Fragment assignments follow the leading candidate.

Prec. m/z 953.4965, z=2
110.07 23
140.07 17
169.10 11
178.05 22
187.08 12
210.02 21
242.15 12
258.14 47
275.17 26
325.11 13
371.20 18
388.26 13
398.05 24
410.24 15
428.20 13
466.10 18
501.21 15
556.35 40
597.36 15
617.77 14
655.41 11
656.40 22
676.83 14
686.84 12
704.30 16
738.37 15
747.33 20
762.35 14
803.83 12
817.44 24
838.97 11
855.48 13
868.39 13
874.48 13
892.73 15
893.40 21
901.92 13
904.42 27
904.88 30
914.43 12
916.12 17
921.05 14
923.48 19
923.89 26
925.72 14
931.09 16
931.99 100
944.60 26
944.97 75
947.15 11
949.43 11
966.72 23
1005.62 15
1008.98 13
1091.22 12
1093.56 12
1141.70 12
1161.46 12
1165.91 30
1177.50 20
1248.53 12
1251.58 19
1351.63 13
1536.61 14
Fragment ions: precursor-NH3++ at 944.97; y2-NH3 at 258.14; y5 at 556.35; y2 at 275.17; b6 at 747.33; b10 at 1251.58; internal PAIQ at 410.24; b4 at 501.21; b10-NH3++ at 617.77; y3 at 388.26; y14++ at 838.97; y6 at 655.41
Best candidate: NDRDFVK[Carbamyl]AFDVPAIQK (40%) / another sequence or form (60%)

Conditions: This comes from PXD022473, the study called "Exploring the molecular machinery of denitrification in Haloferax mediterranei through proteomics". Organism(s): Haloferax mediterranei ATCC 33500. Experimental condition: strain: R-4 (ATCC 33500); material: membrane fraction (detergent micelles); genotype: wild type; treatment: anaerobic with 50 mM nitrate (denitrifying); time: 6 days anaerobic incubation; medium: 20% salt water with 0.5% yeast extract; extract: Triton X-100 solubilised membrane proteins; method: reversed-phase peptide LC, positive ESI QTOF, Auto MS/MS. Digestion of the proteins employed trypsin. The technique used to fragment the peptides was CID.